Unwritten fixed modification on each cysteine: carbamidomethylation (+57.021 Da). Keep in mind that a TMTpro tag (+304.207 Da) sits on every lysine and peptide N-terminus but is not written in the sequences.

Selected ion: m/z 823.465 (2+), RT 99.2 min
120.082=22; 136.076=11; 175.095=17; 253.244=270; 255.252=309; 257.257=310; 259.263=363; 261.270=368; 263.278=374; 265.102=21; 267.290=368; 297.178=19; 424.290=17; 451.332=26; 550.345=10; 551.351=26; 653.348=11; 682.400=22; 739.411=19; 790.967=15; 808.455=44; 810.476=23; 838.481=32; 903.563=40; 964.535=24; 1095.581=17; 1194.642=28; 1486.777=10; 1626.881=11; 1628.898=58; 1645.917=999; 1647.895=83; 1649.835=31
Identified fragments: 808.455 y4; 964.535 y6 +GV; 1095.581 y7 +M; 1194.642 y8 +V; 551.351 b2 +FV; 682.400 b3 +M; 739.411 b4 +G; 838.481 b5 +V; 424.290 a1; 1645.917 precursor; 120.082 Imm-F
Proposed sequence: FVMGVNQN(+0.98)K (45%) or FVMGVNQ(+0.98)NK (20%) or FVMGVN(+0.98)QNK (15%) or anything else (20%)
Observed mass: 1644.915 Da

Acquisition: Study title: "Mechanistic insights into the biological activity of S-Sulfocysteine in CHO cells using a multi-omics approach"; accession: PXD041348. Taxonomy: Cricetulus griseus. The protease here was trypsin. Instrument of acquisition: timsTOF Pro.